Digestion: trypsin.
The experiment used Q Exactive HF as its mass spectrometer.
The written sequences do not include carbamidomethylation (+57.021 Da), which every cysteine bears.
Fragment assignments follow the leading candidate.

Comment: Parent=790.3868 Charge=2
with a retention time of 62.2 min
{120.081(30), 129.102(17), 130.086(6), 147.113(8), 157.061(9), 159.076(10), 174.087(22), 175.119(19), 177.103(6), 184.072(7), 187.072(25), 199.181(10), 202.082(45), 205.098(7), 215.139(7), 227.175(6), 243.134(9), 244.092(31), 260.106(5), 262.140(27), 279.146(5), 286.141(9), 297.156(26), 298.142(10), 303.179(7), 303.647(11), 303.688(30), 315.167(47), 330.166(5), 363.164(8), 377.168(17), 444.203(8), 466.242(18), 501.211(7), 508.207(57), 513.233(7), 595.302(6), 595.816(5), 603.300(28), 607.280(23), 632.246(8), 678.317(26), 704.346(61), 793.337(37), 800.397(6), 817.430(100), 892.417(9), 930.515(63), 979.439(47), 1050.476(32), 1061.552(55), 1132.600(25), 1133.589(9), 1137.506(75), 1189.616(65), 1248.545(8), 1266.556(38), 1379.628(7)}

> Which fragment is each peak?
immonium F = 120.081, a2 = 159.076, y1 = 175.119, internal-GF-CO = 177.103, b2 = 187.072, internal-II-CO = 199.181, internal-GF = 205.098, internal-IT = 215.139, internal-II = 227.175, b3 = 244.092, internal-GAM = 260.106, y2 = 303.179, y3 = 466.242, b6-H2O = 501.211, y4 = 603.300, b7-H2O = 632.246, y5 = 704.346, y6-NH3 = 800.397, y6 = 817.430, y7 = 930.515, y8 = 1061.552, y9 = 1132.600, y10 = 1189.616

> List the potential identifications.
GEGFGAMIITHYQR
ID confidence: 0.99

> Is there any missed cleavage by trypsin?
Missed cleavages: none.

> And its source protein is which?
Fe-S cluster assembly ATPase SufC (sufC, A0AAX1K0V3), residues 193 to 206.

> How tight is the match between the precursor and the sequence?
-1.4 ppm, based on a calculated m/z of 790.3879.

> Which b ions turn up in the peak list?
b2 and b3.